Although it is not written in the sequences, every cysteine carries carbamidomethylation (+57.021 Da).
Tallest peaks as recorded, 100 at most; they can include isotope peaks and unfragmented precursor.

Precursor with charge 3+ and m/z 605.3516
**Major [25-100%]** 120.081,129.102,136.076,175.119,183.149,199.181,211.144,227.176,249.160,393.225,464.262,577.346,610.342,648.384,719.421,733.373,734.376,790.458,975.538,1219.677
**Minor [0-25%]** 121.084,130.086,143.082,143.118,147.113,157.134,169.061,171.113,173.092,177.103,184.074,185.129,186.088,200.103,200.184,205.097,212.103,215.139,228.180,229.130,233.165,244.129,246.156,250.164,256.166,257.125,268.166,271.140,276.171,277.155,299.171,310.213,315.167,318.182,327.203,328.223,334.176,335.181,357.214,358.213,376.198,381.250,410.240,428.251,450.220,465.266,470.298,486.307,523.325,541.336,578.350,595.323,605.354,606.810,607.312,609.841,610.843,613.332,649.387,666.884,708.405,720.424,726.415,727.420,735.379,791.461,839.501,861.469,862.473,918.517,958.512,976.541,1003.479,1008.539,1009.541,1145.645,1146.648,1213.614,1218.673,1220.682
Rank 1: ILTAAAQGIGQAAALAFAR (90%)
PTMs: none
Elemental formula: C81H136N24O23
Backbone bonds with an ion: 16 of 18
Protein: Dehydrogenase/reductase SDR family member 6 (BDH2, Q9BUT1)
Observed mass: 1813.033 Da
Residues the ladder does not order: none
Annotation:
y_1	175.119
y_2	246.156
y_3	393.225
y_4	464.262
y_5	577.346
y_6	648.384
y_7	719.421
y_8	790.458
y_9	918.517
y_10	975.538
y_12	1145.645
b_2	227.176
b_3	328.223
b_5	470.298
b_6	541.336
b_8	726.415
b_9	839.501
y_2-NH3	229.130
y_3-NH3	376.198
y_10-NH3	958.512
b_3-H2O	310.213
b_4-H2O	381.250
b_6-H2O	523.325
b_14-H2O	1219.677
a_2	199.181
internal AA	143.082
internal GI-CO	143.118
internal AL-CO	157.134
internal GI	171.113
internal TA	173.092
internal AL	185.129
internal QG	186.088
internal AQ	200.103
internal LT	215.139
internal TAA	244.129
internal AAL	256.166
internal AQG	257.125
internal AAQ	271.140
internal QGI	299.171
internal TAAA	315.167
internal AAAL	327.203
internal LTAA	357.214
immonium F	120.081
immonium F M+1	121.084
a_2 M+1	200.184
b_2 M+1	228.180
y_4 M+1	465.266
y_5 M+1	578.350
y_6 M+1	649.387
y_7 M+1	720.424
b_8 M+1	727.420
y_8 M+1	791.461
y_10 M+1	976.541
y_12 M+1	1146.648
b_14-H2O M+1	1220.682

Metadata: The biological material was derived from Homo sapiens. Method used for fragmentation: HCD.